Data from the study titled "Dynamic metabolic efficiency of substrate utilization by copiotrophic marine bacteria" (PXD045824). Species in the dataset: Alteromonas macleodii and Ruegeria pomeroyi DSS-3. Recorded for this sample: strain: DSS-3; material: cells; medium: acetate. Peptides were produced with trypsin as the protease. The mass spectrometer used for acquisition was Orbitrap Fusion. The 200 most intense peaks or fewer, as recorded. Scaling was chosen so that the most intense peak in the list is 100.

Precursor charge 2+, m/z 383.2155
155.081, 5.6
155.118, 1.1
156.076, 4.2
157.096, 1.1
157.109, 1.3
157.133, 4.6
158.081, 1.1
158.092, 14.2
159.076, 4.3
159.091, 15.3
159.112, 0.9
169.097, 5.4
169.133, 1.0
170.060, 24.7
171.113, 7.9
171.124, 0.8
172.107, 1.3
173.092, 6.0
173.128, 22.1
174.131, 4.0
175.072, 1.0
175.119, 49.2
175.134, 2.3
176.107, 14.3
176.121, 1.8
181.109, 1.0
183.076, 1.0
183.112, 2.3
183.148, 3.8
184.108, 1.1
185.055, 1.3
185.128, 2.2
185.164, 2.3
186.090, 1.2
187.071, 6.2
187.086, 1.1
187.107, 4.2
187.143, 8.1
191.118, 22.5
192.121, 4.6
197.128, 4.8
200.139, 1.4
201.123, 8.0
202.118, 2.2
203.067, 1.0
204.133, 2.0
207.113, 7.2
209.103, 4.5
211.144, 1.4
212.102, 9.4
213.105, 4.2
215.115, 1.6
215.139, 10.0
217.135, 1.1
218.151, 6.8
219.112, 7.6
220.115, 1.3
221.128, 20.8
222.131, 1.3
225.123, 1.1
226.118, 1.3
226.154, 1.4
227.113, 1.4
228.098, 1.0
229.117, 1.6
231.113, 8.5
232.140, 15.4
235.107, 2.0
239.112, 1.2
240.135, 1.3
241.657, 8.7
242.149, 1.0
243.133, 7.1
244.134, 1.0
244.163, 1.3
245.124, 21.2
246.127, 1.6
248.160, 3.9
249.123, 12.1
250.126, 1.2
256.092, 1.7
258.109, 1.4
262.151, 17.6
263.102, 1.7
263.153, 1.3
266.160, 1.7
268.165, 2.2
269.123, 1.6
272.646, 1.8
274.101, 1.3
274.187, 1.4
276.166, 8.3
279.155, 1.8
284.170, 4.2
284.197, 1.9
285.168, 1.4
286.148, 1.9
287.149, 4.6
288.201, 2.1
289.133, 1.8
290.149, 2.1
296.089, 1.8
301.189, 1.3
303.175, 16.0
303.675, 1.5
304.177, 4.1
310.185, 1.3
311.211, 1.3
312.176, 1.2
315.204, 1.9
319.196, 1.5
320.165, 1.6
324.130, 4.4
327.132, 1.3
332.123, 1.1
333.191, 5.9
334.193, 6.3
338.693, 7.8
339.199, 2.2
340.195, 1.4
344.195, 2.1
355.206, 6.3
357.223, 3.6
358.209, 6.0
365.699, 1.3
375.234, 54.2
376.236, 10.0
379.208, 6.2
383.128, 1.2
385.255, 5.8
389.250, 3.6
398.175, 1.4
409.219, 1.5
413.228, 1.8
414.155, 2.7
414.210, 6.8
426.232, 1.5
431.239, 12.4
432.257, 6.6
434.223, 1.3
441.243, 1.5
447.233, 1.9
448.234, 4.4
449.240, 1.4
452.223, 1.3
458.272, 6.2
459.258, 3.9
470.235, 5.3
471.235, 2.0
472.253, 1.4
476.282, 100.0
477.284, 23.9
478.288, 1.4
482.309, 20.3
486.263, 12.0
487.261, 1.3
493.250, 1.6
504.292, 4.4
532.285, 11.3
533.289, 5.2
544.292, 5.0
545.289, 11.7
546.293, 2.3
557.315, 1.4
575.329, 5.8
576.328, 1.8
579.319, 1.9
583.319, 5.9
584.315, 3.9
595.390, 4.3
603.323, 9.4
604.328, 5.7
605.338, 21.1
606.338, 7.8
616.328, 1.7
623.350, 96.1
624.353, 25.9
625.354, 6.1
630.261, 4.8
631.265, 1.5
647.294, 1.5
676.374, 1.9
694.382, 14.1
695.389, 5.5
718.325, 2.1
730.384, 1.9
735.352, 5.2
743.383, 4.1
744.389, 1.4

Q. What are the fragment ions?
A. 476.282 = y4, 623.350 = y5, 375.234 = y3, 175.119 = y1, 624.353 = y5 M+1, 477.284 = y4 M+1, 191.118 = int. AF-CO, 173.128 = int. LS-CO, 245.124 = y2-NH3, 605.338 = y5-H2O, 221.128 = int. FT-CO, 262.151 = y2, 303.175 = y5-H2O++, 158.092 = y1-NH3, 694.382 = y6, 249.123 = int. FT, 376.236 = y3 M+1, 215.139 = int. TL, 231.113 = int. FT-H2O, 187.143 = int. TL-CO, 201.123 = int. LS, 606.338 = y5-H2O M+1, 338.693 = y6-H2O++, 219.112 = int. AF, 458.272 = y4-H2O, 625.354 = y5 M+2, 358.209 = y3-NH3, 695.389 = y6 M+1, 197.128 = int. TL-H2O, 192.121 = int. AF-CO M+1, 174.131 = int. LS-CO M+1, 459.258 = y4-NH3, 357.223 = y3-H2O, 183.112 = int. LS-H2O, 290.149 = b3, 676.374 = y6-H2O, 176.121 = y1 M+1, 246.127 = y2-NH3 M+1, 303.675 = y5-H2O++ M+1, 449.240 = int. FTLS, 478.288 = y4 M+2, 157.109 = y1-H2O, 220.115 = int. AF M+1, 263.153 = y2 M+1, 222.131 = int. FT-CO M+1, 250.126 = int. FT M+1, 312.176 = y5++

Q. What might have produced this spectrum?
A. {"AAFTLSR": 0.99}
Further peaks fit a co-eluting peptide: AAADSFLDAHK [z=3] - 284.170 = y2, 355.206 = y3, 470.235 = y4, 583.319 = y5, 730.384 = y6